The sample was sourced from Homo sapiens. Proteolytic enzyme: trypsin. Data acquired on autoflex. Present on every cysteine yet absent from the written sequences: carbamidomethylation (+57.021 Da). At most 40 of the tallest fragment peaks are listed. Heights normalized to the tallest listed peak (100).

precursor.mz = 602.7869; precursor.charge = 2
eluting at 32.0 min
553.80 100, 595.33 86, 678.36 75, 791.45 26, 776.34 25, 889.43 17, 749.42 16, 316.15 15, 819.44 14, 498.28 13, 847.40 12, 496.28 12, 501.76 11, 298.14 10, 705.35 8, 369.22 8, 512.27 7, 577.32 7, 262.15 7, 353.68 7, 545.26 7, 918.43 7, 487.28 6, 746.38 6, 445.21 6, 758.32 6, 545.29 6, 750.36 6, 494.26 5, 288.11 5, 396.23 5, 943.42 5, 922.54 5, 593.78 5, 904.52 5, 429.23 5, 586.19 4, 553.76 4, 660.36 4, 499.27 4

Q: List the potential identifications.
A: DSLIT[+79.9663]PHVSR
Probability: 0.99

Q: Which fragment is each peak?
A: precursor-H3PO4^2+ = 553.80, y5 = 595.33, y6-H3PO4 = 678.36, y7-H3PO4 = 791.45, y6 = 776.34, y7 = 889.43, b3 = 316.15, y4 = 498.28, y9-H3PO4^2+ = 496.28, y8^2+ = 501.76, b3-H2O = 298.14, b5-H3PO4 = 512.27, y5-H2O = 577.32, y2 = 262.15, y9^2+ = 545.26, b7-H3PO4 = 746.38, y7^2+ = 445.21, y6-H2O = 758.32, y7-H3PO4^2+ = 396.23, b8 = 943.42, precursor-H2O^2+ = 593.78, y8-H3PO4 = 904.52, b4 = 429.23

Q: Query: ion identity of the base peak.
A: At m/z 553.80: precursor-H3PO4^2+, corresponding to the whole peptide after loss of phosphoric acid.

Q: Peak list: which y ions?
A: y2, y4, y5, y6, y7, y8 and y9.

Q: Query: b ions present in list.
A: b3, b4 and b8.